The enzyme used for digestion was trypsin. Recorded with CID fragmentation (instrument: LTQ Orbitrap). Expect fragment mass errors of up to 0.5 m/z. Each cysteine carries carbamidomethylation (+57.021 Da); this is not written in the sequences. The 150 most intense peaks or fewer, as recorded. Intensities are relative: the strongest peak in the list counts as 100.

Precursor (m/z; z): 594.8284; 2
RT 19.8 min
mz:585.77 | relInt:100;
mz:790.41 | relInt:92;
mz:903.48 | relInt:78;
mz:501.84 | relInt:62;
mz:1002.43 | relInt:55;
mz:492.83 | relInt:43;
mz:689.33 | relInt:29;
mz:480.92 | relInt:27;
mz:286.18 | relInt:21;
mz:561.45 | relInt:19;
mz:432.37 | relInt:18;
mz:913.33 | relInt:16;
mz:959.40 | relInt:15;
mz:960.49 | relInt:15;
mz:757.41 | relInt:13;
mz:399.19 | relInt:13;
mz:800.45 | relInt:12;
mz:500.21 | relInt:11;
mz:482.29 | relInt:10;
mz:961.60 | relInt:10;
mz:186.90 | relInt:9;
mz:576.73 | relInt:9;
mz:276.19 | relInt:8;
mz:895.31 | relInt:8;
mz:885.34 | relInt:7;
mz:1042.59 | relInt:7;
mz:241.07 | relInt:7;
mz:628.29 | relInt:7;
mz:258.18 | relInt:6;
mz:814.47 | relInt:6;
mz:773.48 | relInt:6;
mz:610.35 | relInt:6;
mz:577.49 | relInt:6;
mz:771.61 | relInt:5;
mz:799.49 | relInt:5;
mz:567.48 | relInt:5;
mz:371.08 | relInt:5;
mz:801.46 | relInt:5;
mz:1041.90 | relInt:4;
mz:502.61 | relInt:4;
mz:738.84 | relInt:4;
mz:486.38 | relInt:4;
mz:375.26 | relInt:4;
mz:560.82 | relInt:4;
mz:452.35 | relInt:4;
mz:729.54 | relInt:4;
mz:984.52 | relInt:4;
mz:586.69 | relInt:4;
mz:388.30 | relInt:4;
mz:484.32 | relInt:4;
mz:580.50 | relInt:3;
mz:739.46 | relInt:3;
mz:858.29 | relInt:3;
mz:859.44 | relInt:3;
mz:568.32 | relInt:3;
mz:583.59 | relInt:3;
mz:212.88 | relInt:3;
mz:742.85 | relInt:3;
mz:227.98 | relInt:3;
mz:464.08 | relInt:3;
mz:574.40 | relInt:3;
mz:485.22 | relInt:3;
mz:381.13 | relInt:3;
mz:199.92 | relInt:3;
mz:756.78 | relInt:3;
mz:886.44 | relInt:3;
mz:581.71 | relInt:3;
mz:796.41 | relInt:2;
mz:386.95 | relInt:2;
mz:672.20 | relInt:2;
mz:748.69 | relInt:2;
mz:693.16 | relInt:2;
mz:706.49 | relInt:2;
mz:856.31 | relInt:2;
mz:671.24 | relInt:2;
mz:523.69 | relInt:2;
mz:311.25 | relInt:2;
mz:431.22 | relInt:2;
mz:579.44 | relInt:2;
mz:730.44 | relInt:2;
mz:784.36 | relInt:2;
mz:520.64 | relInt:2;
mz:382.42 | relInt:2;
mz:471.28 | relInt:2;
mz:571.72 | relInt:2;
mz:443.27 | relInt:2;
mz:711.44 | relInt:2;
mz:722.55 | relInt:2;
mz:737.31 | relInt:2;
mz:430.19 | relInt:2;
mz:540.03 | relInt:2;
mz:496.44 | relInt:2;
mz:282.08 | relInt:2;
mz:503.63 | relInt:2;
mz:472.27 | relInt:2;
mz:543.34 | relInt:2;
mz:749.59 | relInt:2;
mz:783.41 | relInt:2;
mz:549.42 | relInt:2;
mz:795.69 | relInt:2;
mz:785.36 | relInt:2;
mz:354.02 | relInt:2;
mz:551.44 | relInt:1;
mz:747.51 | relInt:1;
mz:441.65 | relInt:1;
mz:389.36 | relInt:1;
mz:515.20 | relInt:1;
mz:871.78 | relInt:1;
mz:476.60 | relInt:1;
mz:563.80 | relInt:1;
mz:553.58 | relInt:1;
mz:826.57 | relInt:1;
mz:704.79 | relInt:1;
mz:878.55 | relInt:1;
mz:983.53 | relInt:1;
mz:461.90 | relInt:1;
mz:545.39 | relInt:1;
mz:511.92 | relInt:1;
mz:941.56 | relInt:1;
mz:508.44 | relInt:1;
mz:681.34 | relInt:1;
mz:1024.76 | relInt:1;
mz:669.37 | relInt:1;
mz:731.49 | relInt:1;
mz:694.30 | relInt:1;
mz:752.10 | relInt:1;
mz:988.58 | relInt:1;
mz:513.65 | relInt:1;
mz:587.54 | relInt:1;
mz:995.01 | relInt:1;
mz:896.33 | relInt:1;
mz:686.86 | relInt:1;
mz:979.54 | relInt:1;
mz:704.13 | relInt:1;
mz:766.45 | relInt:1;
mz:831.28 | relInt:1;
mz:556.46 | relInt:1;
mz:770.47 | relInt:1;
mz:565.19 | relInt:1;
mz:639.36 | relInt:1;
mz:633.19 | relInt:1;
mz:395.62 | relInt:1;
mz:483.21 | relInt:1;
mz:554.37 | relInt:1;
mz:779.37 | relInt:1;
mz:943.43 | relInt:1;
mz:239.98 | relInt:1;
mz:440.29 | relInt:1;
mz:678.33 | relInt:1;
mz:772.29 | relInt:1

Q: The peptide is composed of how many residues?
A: It contains 11 residues.

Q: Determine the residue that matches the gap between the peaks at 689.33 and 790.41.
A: The distance between the peaks is 101.08, which fits the residue mass of threonine (T), 101.05.

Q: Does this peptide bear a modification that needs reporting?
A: No, there is none to report.

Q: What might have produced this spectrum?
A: SVVLTQEGVEK 0.99

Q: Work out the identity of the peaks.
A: 186.90 is b2, 276.19 is y2, 286.18 is b3, 375.26 is y3, 399.19 is b4, 432.37 is y4, 482.29 is b5-H2O, 483.21 is b5-H2O isotope, 492.83 is y9-H2O^2+, 500.21 is b5, 501.84 is y9^2+, 561.45 is y5, 585.77 is p-H2O^2+, 610.35 is b6-H2O, 628.29 is b6, 671.24 is y6-H2O, 689.33 is y6, 739.46 is b7-H2O, 757.41 is b7, 790.41 is y7, 796.41 is b8-H2O, 814.47 is b8, 903.48 is y8, 913.33 is b9, 984.52 is y9-H2O, 1002.43 is y9, 1042.59 is b10